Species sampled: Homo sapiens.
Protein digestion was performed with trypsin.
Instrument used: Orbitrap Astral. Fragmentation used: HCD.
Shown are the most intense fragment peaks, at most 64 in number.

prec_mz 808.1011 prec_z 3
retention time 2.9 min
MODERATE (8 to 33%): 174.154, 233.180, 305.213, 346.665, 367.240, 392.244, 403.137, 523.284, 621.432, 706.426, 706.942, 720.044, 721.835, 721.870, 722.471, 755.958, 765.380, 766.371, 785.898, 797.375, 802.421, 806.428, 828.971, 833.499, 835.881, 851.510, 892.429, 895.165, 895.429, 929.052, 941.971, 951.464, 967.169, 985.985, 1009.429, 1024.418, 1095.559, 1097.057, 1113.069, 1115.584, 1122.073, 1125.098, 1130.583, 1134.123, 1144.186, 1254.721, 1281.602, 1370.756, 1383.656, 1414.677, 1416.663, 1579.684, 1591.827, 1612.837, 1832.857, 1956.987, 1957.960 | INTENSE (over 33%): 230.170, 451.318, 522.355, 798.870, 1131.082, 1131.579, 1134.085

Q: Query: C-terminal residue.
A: Lysine (K).

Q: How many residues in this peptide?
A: 13 residues.

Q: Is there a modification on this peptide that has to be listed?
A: Yes. Modification entry: a TMTpro tag on the N-terminus, a TMTpro tag on K7 and a TMTpro tag on K13.

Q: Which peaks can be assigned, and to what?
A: [(451.318, "y1 +K[+304.2071]"), (522.355, "y2 +A"), (621.432, "y3 +V"), (722.471, "y4 +T"), (851.510, "y5 +E"), (706.942, "y7^2+ +K[+304.2071]E"), (828.971, "y9^2+ +ED"), (392.244, "b1 +[+304.2071]-S"), (523.284, "b2 +M"), (766.371, "b4 +EN"), (895.429, "b5 +E"), (721.870, "b7^2+ +DK[+304.2071]"), (833.499, "y5-18"), (892.429, "b10-18^2+"), (941.971, "b11-18^2+"), (802.421, "p-17^3+"), (305.213, "tag ion")]

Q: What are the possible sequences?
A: [+304.2071]-SMENEDK[+304.2071]EETVAK[+304.2071] [99%]

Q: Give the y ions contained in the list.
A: y1, y2, y3, y4, y5, y7 and y9.

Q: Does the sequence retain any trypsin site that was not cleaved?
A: 1, located after K7.